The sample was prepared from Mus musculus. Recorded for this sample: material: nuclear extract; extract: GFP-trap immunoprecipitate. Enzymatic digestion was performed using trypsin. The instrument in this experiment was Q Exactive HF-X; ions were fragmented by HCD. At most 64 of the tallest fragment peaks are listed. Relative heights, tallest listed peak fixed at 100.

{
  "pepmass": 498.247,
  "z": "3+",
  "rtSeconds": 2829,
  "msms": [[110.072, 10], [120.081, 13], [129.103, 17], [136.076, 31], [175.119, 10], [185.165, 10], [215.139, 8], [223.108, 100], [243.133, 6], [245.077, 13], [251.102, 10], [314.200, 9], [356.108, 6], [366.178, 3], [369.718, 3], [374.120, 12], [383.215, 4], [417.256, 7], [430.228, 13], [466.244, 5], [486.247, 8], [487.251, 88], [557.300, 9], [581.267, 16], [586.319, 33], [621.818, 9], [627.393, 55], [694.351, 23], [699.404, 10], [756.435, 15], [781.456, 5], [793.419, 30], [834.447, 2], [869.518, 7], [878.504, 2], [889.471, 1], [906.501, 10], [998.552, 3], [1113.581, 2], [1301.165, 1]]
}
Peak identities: 175.12 is y1, 417.26 is y3, 627.39 is y5, 314.20 is y5^2, 756.44 is y6, 869.52 is y7, 1113.58 is y9, 557.30 is y9^2, 621.82 is y10^2, 251.10 is b2, 369.72 is y6-H2O^2, 694.35 is y11-H2O^2, 223.11 is a2, 215.14 is int. EL-CO, 243.13 is int. EL, 245.08 is int. ED, 356.11 is int. EDE-H2O, 374.12 is int. EDE, 136.08 is immonium Y
Ranked matches:
  SYEDELEPLKNR (0.99)
Mods: none | Elemental formula: C64H101N17O24 | Calculated monoisotopic mass: 1491.7205 Da | Intensity explained: 54% | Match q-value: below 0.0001 | Protein: DNA repair protein RAD50 (Rad50, P70388) | Organism: Mus musculus | Precursor neutral mass: 1491.719 Da | Residues the ladder does not order: S1-Y2, D4-E5, P8-L9, K10-N11